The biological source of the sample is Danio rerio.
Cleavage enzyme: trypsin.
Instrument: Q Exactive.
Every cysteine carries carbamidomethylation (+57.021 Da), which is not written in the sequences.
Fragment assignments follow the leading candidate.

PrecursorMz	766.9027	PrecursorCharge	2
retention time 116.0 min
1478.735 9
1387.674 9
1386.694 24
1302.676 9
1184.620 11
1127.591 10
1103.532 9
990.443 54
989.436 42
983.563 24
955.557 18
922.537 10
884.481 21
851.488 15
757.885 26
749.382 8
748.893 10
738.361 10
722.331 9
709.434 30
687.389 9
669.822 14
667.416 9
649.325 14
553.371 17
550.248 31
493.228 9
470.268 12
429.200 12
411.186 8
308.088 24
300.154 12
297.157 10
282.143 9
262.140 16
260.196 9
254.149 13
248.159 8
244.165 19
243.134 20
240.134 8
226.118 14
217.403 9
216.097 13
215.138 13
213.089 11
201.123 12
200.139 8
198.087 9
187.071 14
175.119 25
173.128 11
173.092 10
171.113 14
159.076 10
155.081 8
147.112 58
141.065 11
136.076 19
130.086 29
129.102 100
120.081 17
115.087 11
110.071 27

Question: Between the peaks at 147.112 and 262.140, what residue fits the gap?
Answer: The distance between the peaks is 115.028, which fits the residue mass of aspartate (D), 115.027.

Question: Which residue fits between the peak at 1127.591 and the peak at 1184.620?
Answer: The spacing comes out at 57.029. That corresponds to glycine (G), residue mass 57.021.

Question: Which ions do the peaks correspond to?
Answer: 147.112 y1 +K, 262.140 y2 +D, 493.228 y5 +SGS, 550.248 y6 +G, 649.325 y7 +V, 470.268 b4, 884.481 b8, 983.563 b9 +V, 1127.591 b11 +GS, 1184.620 b12 +G, 1386.694 b14 +SD, 129.102 y1-18, 130.086 y1-17, 955.557 a9, 757.885 precursor-18^2+

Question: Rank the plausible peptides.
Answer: RLAELETAVGSGSDK
Certainty: near certain, 99%

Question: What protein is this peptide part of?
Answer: Dynactin subunit 2 (dctn2, Q7T3H1), residues 234 to 248.

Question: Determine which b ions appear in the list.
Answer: b4, b8, b9, b11, b12 and b14.

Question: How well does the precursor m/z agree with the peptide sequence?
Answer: The m/z calculates to 766.8994, so the error is +4.3 ppm.

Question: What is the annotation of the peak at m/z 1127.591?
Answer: At m/z 1127.591 the ion is b11, which denotes the first 11 residues (RLAELETAVGS), charge 1+.